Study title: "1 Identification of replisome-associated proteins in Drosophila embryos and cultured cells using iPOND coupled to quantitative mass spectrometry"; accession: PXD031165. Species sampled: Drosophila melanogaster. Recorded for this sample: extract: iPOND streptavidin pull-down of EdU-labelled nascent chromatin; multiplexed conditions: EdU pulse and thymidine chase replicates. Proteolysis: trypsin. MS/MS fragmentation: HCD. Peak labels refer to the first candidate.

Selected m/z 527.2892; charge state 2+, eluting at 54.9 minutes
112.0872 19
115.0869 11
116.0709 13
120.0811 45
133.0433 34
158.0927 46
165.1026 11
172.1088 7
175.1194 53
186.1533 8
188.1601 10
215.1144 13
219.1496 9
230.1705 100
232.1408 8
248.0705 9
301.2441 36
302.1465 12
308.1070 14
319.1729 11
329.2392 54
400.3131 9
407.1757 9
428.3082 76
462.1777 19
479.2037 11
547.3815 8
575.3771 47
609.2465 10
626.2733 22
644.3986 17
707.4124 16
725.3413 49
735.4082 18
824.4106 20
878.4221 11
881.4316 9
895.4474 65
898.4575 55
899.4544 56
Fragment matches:
m/z 230.1705: cleaved tag
m/z 428.3082: b(2)
m/z 329.2392: b(1)
m/z 175.1194: y(1)
m/z 725.3413: y(6)
m/z 575.3771: b(3)
m/z 158.0927: y(1)-NH3
m/z 120.0811: imm. F
m/z 301.2441: a(1)
m/z 133.0433: imm. C(cam)
m/z 626.2733: y(5)
m/z 112.0872: imm. R-NH3
m/z 462.1777: y(4)-NH3
m/z 735.4082: b(4)
m/z 707.4124: a(4)
m/z 308.1070: int FC(+57.02)
m/z 215.1144: y(2)-NH3
m/z 302.1465: y(3)-NH3
m/z 319.1729: y(3)
m/z 479.2037: y(4)
m/z 609.2465: y(5)-NH3
m/z 248.0705: int C(+57.02)S
m/z 400.3131: a(2)
m/z 407.1757: int VFC(+57.02)
m/z 232.1408: y(2)
m/z 547.3815: a(3)
First choice: (+229.16)-VVFC(+57.02)SGR, probability 0.99
Formula: C43[13C]4H77N12[15N]O12S | Calculated mass: 1052.5640 Da | Error: -0.1 ppm | Backbone bonds with an ion: 6 of 6 | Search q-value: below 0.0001 | Order not shown by the fragments: none